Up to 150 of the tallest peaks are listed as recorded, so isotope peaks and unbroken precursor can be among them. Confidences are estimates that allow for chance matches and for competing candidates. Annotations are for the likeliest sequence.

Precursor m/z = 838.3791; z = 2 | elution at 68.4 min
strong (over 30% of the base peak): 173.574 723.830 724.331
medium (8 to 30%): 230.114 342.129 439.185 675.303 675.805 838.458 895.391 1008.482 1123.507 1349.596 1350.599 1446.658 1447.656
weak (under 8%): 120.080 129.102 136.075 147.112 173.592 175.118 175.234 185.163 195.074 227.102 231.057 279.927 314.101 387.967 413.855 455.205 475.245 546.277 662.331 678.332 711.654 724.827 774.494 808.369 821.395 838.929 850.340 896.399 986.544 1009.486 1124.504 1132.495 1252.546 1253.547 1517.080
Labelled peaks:
175.118 y1
475.245 y3
546.277 y4
808.369 y6
895.391 y7
1008.482 y8
1123.507 y9
1252.546 y10
1349.596 y11
675.303 y11^2+
1446.658 y12
723.830 y12^2+
230.114 b2
227.102 int PE
342.129 int PED
439.185 int PPED
675.805 y11^2+ M+1
724.331 y12^2+ M+1
724.827 y12^2+ M+2
896.399 y7 M+1
1009.486 y8 M+1
1124.504 y9 M+1
1253.547 y10 M+1
1350.599 y11 M+1
1447.656 y12 M+1
Best match: TQPPEDISC(mmts)IAWNR
Confidence: 99%
Calculated monoisotopic mass: 1674.7494 Da
Precursor error: -3.4 ppm
Matched intensity: 74%
Bond coverage: 10 of 13
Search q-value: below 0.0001
Species: Mus musculus
Order not fixed by the main ion series: T1-Q2, C9-I10, W12-N13

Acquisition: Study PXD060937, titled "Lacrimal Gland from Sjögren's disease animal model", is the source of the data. The sample originates from Mus musculus. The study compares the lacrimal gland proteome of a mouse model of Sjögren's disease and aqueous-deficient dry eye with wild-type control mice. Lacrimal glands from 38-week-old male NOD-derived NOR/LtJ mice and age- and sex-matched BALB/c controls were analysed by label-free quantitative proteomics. Conditions of this sample: material: lacrimal gland; strain: BALB/c; health: healthy control; time: 38 weeks of age; extract: urea lysate, S-Trap tryptic digest. Digestion: trypsin. The mass spectrometer used was Orbitrap Fusion ETD, with HCD as the fragmentation method.